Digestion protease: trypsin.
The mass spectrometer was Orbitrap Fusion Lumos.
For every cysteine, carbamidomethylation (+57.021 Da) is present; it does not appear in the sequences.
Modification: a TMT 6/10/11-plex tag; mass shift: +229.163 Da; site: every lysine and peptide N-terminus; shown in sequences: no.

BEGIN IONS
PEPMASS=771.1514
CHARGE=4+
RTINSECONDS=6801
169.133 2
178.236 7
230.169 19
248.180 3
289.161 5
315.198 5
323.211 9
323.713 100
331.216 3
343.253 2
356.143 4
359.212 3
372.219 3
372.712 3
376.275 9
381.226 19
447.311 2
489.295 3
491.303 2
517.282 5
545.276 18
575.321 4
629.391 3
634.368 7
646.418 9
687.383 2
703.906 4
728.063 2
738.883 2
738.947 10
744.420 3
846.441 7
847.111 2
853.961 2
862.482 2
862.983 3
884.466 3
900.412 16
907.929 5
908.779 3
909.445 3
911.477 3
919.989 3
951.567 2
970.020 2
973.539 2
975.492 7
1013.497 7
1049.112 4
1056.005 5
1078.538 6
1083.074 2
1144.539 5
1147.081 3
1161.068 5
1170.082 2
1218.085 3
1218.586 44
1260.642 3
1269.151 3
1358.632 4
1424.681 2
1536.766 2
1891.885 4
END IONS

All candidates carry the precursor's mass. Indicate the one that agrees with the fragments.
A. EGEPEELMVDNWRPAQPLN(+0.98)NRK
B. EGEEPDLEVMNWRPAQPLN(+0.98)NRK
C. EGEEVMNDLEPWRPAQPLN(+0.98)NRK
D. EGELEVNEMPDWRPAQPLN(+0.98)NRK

A; EGEPEELMVDNWRPAQPLN(+0.98)NRK.

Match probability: 99%
What each peak is: 323.713 = y3 2+, 1218.586 = b19 2+, 230.169 = whole tag, 381.226 = y4 2+, 545.276 = b3, 900.412 = b6, 646.418 = y3, 376.275 = y1, 1013.497 = b7, 846.441 = y19 3+, 634.368 = y9 2+, 1144.539 = b8, 1161.068 = b18 2+, 517.282 = a3, 315.198 = y3-NH3 2+, 907.929 = b13 2+, 1056.005 = b16 2+, 1358.632 = b10, 575.321 = y12 3+, 703.906 = y10-NH3 2+, 356.143 = internal EPE, 359.212 = b1, 629.391 = y3-NH3, 1269.151 = y19 2+, 919.989 = y13 2+, 372.712 = y4-NH3 2+, 862.983 = y12 2+ isotope, 1260.642 = y19-NH3 2+, 911.477 = y13-NH3 2+, 744.420 = y4-NH3, 331.216 = a1, 728.063 = y16 3+, 853.961 = y12-NH3 2+, 1083.074 = y16-NH3 2+, 862.482 = y12 2+